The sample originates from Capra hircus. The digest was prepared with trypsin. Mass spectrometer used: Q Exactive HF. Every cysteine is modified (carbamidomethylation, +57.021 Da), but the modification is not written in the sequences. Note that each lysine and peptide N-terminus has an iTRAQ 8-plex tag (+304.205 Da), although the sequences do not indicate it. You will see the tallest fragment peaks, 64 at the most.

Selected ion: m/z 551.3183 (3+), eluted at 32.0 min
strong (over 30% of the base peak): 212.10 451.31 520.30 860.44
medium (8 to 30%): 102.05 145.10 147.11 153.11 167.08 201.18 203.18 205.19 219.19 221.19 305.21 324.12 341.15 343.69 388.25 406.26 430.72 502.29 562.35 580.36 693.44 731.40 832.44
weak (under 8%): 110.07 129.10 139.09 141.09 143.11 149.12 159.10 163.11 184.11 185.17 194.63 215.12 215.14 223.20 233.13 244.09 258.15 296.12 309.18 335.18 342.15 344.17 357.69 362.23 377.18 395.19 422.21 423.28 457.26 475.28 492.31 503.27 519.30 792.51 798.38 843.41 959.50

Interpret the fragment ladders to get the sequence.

At charge 3+, a precursor m/z of 551.3183 gives a neutral mass of 1650.933 Da.

The y series is read from the C-terminus and starts from water plus a proton (19.018):
y1 451.31: +432.29 = K(+304.21)
y2 580.36: +129.05 = E
y3 693.44: +113.08 = L/I
y4 792.51: +99.07 = V
Last y ion to whole peptide (MH+): 859.43 = an unassigned stretch

In the b series, reading runs from the N-terminus and begins at a proton (1.007):
b1 406.26: +405.25 = T with the terminal +304.21
b2 520.30: +114.04 = N
b4 731.40: +211.10 = possibly N + P (order not shown)
b5 860.44: +129.04 = E
b6 959.50: +99.06 = V
The whole peptide (MH+ - H2O) lies 674.43 above the last b ion, matching an unassigned stretch

These singly charged ions give only part of the sequence: TN[211.10 Da]EVLEK. Each L may be isoleucine.

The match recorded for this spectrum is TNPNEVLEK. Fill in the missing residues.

The gap of 211.10 is PN, calculated 211.096.
Its calculated mass is 1650.940 Da, and the precursor gives 1650.933.

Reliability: secure, 99%
Ion assignments: 102.05 (imm. E), 184.11 (NP-CO internal), 212.10 (NP internal), 244.09 (NE internal), 305.21 (intact tag), 341.15 (PNE internal), 388.25 (y4-NH3(2+)), 406.26 (b1), 451.31 (y1), 492.31 (a2), 502.29 (b2-H2O), 503.27 (b2-NH3), 520.30 (b2), 562.35 (y2-H2O), 580.36 (y2), 693.44 (y3), 731.40 (b4), 792.51 (y4), 832.44 (a5), 843.41 (b5-NH3), 860.44 (b5), 959.50 (b6)